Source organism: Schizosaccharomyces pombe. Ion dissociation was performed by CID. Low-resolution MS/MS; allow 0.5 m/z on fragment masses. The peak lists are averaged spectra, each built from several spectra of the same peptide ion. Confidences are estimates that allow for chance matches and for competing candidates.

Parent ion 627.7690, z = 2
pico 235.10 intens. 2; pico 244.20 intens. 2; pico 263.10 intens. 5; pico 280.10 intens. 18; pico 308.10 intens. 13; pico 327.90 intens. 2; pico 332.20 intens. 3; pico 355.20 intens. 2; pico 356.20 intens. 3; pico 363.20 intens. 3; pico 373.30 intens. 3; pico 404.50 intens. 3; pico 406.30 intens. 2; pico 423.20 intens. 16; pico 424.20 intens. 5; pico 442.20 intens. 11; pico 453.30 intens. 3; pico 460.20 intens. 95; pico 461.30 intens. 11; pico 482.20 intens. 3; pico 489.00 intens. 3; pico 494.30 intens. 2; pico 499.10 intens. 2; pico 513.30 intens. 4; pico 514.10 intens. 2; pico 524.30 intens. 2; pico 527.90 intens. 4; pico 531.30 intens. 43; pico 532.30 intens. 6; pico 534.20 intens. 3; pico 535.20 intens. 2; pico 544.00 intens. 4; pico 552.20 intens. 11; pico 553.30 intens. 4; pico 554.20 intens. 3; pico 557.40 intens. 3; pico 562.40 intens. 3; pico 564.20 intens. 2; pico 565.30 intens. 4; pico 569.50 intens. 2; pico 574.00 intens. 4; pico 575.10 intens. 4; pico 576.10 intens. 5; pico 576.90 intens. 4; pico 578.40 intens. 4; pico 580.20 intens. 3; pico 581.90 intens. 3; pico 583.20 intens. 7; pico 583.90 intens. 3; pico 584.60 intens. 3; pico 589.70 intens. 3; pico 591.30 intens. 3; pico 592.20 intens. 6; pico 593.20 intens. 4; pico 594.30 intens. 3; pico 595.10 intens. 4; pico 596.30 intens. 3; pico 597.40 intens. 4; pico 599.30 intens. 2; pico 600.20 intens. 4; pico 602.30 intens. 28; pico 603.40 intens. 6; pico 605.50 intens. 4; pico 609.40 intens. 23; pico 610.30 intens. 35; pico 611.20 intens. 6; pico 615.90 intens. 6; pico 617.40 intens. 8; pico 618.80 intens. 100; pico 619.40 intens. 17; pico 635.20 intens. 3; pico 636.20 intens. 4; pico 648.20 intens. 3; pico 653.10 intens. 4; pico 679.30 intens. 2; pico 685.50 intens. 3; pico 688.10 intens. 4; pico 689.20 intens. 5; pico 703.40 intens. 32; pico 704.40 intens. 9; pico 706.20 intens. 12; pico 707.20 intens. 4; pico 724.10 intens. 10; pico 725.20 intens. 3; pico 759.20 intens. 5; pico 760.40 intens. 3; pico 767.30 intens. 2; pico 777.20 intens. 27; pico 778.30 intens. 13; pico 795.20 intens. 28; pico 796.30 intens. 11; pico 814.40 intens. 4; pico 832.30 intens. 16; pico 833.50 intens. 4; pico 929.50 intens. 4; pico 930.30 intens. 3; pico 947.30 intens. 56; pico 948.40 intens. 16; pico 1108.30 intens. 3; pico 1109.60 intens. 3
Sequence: C[Carbamidomethyl]FDETAAPSEK
Confidence: 0.99
Modified residues: carbamidomethylation on C1
Formula: C52H79N13O21S
Intensity explained: 69%
Protein match: Upstream activation factor subunit spp27 (spp27, O74503)
Species: Schizosaccharomyces pombe
What each peak is: 280.10: a2, 308.10: b2, 363.20: y3, 423.20: b3, 424.20: b3 M+1, 442.20: y4-H2O, 460.20: y4, 461.30: y4 M+1, 513.30: y5-H2O, 531.30: y5, 532.30: y5 M+1, 534.20: b4-H2O, 552.20: b4, 553.30: b4 M+1, 602.30: y6, 603.40: y6 M+1, 618.80: parent-H2O²⁺, 635.20: b5-H2O, 653.10: b5, 703.40: y7, 704.40: y7 M+1, 706.20: b6-H2O, 707.20: b6-H2O M+1, 724.10: b6, 725.20: b6 M+1, 777.20: b7-H2O, 778.30: b7-H2O M+1, 795.20: b7, 796.30: b7 M+1, 814.40: y8-H2O, 832.30: y8, 929.50: y9-H2O, 947.30: y9, 948.40: y9 M+1, 1108.30: b10